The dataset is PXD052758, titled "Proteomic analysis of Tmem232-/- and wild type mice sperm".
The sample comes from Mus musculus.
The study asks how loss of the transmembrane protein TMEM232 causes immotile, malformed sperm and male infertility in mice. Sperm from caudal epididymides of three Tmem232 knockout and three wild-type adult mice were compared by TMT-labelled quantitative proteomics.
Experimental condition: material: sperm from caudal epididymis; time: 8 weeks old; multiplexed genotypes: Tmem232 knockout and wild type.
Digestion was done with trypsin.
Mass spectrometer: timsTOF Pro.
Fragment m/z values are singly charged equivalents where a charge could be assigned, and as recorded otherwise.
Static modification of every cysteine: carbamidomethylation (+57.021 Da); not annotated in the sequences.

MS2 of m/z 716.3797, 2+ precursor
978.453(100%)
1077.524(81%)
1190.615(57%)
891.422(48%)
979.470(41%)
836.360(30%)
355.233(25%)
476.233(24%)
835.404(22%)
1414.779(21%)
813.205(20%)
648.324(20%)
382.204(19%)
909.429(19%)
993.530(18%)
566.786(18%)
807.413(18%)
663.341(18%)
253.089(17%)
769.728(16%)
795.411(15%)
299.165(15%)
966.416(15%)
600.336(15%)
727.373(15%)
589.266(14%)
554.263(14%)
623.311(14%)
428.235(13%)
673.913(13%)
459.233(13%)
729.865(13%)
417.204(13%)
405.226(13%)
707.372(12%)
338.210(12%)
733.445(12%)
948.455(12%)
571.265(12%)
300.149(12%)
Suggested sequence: QLLVSGWWGMVR [99%]
Chemical formula: C67H102N18O15S
Mass error: -3.1 ppm
Matched intensity: 41%
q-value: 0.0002
Protein match: Delta(14)-sterol reductase TM7SF2 (Tm7sf2, Q71KT5)
Protein's organism: Mus musculus
Neutral mass: 1430.745 Da
Peak annotations: 338.21 -> b3-NH3; 355.23 -> b3; 405.23 -> y3; 648.32 -> y5; 707.37 -> precursor-H2O++; 891.42 -> y7; 978.45 -> y8; 1077.52 -> y9; 1190.62 -> y10